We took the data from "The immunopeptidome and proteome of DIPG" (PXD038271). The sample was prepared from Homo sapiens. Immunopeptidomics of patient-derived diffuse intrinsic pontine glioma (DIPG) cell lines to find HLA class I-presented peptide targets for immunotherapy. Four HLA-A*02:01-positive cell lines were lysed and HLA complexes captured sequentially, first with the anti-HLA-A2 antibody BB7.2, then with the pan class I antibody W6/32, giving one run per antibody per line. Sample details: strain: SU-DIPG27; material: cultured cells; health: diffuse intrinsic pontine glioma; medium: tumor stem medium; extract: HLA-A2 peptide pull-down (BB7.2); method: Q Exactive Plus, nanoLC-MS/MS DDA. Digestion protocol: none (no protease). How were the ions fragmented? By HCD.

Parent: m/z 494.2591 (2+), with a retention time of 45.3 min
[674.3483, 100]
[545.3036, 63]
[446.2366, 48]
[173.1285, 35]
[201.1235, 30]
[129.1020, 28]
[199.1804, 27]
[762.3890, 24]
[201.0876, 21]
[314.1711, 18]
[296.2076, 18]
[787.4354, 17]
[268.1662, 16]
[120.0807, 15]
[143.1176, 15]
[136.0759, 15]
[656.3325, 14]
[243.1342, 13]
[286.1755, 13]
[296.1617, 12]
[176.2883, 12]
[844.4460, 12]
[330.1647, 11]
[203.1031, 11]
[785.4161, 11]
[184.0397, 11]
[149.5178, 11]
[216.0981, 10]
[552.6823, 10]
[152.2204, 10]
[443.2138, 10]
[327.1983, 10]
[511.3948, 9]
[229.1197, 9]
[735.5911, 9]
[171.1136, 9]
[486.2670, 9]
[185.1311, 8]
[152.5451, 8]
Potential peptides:
  [+42.0106]-ASLEVSRSP - 99%
Modified residues: acetylation on the N-terminus; Calculated mass: 986.5033 Da; Intensity explained: 60%; Cleavages seen: 5 of 8; Taxon: Homo sapiens; Residues whose order the peaks leave open: A1-S2, S6-R7, S8-P9
Marked peaks:
[674.3483, 100] "y6"
[545.3036, 63] "y5"
[446.2366, 48] "y4"
[173.1285, 35] "int SL-CO"
[201.1235, 30] "int SL"
[129.1020, 28] "unassigned"
[199.1804, 27] "unassigned"
[762.3890, 24] "unassigned"
[201.0876, 21] "b2"
[314.1711, 18] "b3"
[296.2076, 18] "unassigned"
[787.4354, 17] "y7"
[268.1662, 16] "unassigned"
[120.0807, 15] "unassigned"
[143.1176, 15] "unassigned"
[136.0759, 15] "unassigned"
[656.3325, 14] "y6-H2O"
[243.1342, 13] "int LE"
[286.1755, 13] "a3"
[296.1617, 12] "b3-H2O"
[176.2883, 12] "unassigned"
[844.4460, 12] "unassigned"
[330.1647, 11] "int SLE"
[203.1031, 11] "y2"
[785.4161, 11] "b7"
[184.0397, 11] "unassigned"
[149.5178, 11] "unassigned"
[216.0981, 10] "unassigned"
[552.6823, 10] "unassigned"
[152.2204, 10] "unassigned"
[443.2138, 10] "b4"
[327.1983, 10] "unassigned"
[511.3948, 9] "unassigned"
[229.1197, 9] "int EV"
[735.5911, 9] "unassigned"
[171.1136, 9] "unassigned"
[486.2670, 9] "unassigned"
[185.1311, 8] "unassigned"
[152.5451, 8] "unassigned"